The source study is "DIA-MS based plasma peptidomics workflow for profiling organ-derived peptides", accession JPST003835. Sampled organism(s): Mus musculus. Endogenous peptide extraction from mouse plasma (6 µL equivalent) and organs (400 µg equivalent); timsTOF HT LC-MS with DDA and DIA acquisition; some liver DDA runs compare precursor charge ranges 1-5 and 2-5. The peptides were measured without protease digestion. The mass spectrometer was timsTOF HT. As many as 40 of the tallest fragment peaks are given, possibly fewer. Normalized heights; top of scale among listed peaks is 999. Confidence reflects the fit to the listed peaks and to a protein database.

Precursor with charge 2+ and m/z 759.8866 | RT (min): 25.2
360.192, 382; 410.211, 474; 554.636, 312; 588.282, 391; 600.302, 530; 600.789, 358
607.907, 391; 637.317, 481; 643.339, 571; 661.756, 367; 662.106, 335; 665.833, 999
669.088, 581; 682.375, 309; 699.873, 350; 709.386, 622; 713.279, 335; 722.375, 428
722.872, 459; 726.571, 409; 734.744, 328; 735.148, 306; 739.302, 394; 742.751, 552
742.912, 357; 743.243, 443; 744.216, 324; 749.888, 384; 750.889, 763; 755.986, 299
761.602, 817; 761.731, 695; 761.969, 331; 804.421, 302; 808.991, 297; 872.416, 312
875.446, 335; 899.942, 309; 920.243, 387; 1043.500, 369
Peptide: SFLKGGGGGGGGGGLGGGLG (high)
Formula: C64H103N21O22
Theoretical neutral mass: 1517.7587 Da
Cleavages seen: 7 of 19
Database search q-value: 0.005
Protein's organism: Mus musculus
Observed mass: 1517.759 Da
Identified fragments: 665.833 -> b18 2+ | 750.889 -> p-H2O 2+ | 600.302 -> b16-NH3 2+ | 637.317 -> b17 2+ | 722.872 -> b19 2+ isotope | 722.375 -> b19 2+ | 360.192 -> y5 | 1043.500 -> y16 | 875.446 -> b11 | 872.416 -> y13